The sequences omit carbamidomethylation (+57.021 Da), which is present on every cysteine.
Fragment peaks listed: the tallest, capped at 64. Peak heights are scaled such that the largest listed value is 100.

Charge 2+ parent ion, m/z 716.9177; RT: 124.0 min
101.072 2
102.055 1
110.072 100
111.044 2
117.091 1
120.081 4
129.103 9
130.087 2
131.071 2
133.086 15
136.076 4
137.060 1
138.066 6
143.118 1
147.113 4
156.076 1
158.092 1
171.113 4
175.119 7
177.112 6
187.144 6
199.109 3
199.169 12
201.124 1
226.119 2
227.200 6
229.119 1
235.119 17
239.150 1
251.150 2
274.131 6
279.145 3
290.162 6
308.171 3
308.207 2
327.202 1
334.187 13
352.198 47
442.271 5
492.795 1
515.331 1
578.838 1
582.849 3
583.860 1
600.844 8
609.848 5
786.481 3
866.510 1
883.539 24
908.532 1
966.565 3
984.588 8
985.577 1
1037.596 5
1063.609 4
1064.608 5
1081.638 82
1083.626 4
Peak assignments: y1 +R at 175.12; y4 +VQL at 515.33; y7 +GTL at 786.48; y8 +P at 883.54; y8 2+ at 442.27; y9 +T at 984.59; y9 2+ at 492.80; y10 +P at 1081.64; y11 2+ +H at 609.85; b3 +TLH at 352.20; y1-NH3 at 158.09; y8-NH3 at 866.51; y9-H2O at 966.57; y10-NH3 at 1064.61; y11-H2O 2+ at 600.84; b3-H2O at 334.19; a2 at 187.14; internal PT-CO at 171.11; internal PT at 199.11; internal HP at 235.12; internal LH at 251.15; immonium Q at 101.07; immonium H at 110.07
Proposed sequence: TLHPTPGTLVQLR
Certainty: secure, 99%
Mods: none
Molecular formula: C64H109N19O18
Share of listed intensity explained: 74%
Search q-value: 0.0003
From protein: Alpha-1-B glycoprotein (A1BG, A0A8I3MIF9)
Species: Canis lupus

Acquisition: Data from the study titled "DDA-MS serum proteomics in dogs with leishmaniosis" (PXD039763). Species of origin: Canis lupus familiaris. Sample details: material: serum; extract: SCX elution 100 mM NH4HCO3. Digestion: trypsin. Instrument: Q Exactive.